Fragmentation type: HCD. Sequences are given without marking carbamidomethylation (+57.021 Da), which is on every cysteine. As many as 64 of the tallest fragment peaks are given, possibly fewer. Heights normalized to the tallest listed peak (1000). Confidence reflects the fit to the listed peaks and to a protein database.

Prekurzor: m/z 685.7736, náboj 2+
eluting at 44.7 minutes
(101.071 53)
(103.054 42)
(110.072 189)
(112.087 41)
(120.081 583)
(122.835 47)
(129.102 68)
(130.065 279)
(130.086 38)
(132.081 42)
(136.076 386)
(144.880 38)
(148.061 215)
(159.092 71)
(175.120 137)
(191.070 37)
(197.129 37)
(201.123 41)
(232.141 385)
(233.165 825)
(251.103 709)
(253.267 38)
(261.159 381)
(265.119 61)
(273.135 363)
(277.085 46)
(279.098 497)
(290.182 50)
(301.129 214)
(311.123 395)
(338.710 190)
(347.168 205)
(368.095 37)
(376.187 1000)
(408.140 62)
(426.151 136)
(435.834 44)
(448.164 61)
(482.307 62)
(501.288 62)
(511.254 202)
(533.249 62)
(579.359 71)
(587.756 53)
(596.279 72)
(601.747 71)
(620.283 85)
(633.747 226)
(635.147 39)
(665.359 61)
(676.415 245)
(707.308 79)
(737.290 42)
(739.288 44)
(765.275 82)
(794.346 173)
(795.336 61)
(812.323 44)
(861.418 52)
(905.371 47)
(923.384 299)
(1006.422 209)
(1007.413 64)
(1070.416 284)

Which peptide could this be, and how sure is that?
1. NWM[Oxidation]ESSSWDGR (0.99)

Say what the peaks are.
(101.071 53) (?)
(103.054 42) (?)
(110.072 189) (?)
(112.087 41) (imm R-17)
(120.081 583) (?)
(122.835 47) (?)
(129.102 68) (?)
(130.065 279) (?)
(130.086 38) (?)
(132.081 42) (?)
(136.076 386) (?)
(144.880 38) (?)
(148.061 215) (?)
(159.092 71) (imm W)
(175.120 137) (y1)
(191.070 37) (?)
(197.129 37) (?)
(201.123 41) (?)
(232.141 385) (y2)
(233.165 825) (?)
(251.103 709) (?)
(253.267 38) (?)
(261.159 381) (?)
(265.119 61) (?)
(273.135 363) (a2)
(277.085 46) (?)
(279.098 497) (?)
(290.182 50) (?)
(301.129 214) (b2)
(311.123 395) (?)
(338.710 190) (?)
(347.168 205) (y3)
(368.095 37) (?)
(376.187 1000) (?)
(408.140 62) (?)
(426.151 136) (?)
(435.834 44) (?)
(448.164 61) (b3)
(482.307 62) (?)
(501.288 62) (?)
(511.254 202) (?)
(533.249 62) (y4)
(579.359 71) (?)
(587.756 53) (?)
(596.279 72) (?)
(601.747 71) (?)
(620.283 85) (y5)
(633.747 226) (?)
(635.147 39) (?)
(665.359 61) (?)
(676.415 245) (?)
(707.308 79) (y6)
(737.290 42) (?)
(739.288 44) (?)
(765.275 82) (?)
(794.346 173) (y7)
(795.336 61) (?)
(812.323 44) (?)
(861.418 52) (?)
(905.371 47) (y8-18)
(923.384 299) (y8)
(1006.422 209) (y9-64)
(1007.413 64) (?)
(1070.416 284) (y9)

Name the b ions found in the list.
b2 and b3.